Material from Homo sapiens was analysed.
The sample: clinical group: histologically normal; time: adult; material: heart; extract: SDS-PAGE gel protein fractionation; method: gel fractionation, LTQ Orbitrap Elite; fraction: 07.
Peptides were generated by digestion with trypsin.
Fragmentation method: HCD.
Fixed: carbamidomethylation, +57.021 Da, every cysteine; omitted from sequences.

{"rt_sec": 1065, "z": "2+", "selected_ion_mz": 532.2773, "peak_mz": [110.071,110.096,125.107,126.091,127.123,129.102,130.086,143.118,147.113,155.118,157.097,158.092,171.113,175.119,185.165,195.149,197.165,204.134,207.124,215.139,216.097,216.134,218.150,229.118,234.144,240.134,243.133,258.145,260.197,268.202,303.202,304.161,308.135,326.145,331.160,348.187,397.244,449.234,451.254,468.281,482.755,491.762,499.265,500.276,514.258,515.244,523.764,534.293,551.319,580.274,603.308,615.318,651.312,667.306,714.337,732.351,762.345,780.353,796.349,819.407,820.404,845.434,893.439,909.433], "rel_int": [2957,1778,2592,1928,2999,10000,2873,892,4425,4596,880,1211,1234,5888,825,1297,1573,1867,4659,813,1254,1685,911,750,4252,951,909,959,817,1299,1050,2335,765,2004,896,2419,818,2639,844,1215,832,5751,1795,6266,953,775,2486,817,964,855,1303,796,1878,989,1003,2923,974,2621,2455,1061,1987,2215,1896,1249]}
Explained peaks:
* 147.113 = y1+
* 234.144 = y2+
* 348.187 = y3+
* 449.234 = y4+
* 580.274 = y5+
* 651.312 = y6+
* 780.353 = y7+
* 893.439 = y8+
* 171.113 = b1+
* 615.318 = b5+
* 129.102 = y1-H2O+
* 130.086 = y1-NH3+
* 216.134 = y2-H2O+
* 331.160 = y3-NH3+
* 762.345 = y7-H2O+
* 143.118 = a1+
* 523.764 = precursor-NH3++
Potential peptides:
- [Acetyl]-KLEAMTNSK | confident, 99%
Elemental formula: C44H78N12O16S
Explained intensity: 33%
Bond coverage: 8 of 8
Protein: Vinculin (VCL, P18206)
Species: Homo sapiens